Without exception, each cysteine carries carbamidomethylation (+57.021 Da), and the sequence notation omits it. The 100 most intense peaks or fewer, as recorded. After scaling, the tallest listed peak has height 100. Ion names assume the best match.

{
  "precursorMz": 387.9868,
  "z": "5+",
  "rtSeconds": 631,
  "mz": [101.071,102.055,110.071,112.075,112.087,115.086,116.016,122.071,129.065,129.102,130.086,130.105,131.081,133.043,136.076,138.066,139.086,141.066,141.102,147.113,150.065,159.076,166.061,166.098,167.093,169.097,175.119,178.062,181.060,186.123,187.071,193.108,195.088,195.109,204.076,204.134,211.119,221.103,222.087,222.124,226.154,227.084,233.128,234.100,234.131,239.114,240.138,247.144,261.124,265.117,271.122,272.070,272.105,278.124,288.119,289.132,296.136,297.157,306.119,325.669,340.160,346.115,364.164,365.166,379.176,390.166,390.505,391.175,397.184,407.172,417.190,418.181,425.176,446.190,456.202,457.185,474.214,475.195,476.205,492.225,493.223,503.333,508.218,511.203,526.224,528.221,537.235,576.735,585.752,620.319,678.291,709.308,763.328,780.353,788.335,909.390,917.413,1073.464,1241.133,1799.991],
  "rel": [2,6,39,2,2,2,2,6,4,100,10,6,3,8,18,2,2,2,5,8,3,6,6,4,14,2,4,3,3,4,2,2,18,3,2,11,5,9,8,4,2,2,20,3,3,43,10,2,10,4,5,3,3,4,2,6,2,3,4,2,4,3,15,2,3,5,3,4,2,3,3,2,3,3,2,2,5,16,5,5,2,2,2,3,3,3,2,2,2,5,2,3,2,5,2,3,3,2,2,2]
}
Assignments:
147.113,y1
204.134,y2
364.164,y3
492.225,y4
620.319,y5
780.353,y6
909.390,y7
129.102,y1-H2O
130.086,y1-NH3
186.123,y2-H2O
474.214,y4-H2O
475.195,y4-NH3
763.328,y6-NH3
446.190,y7-H2O 2+
528.221,y8-NH3 2+
278.124,internal HTG-H2O
288.119,internal TGE
296.136,internal HTG
340.160,internal THT
346.115,internal QCG
390.166,internal PYE
397.184,internal THTG
417.190,internal CKQ
425.176,internal HTGE
678.291,internal PYECK
101.071,immonium Q
102.055,immonium E
110.071,immonium H
133.043,immonium C(cam)
136.076,immonium Y
130.105,y1-H2O 13C
365.166,y3 13C
Peptide: ITHTGEKPYECKQCGK (highly likely, 90%)
Mods: only the fixed ones | Backbone bonds with an ion: 7 of 15 | Precursor neutral mass: 1934.898 Da

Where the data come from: Recorded for this sample: run type: standard. Tandem mass spectra were obtained by HCD. The peptides are synthetic standards.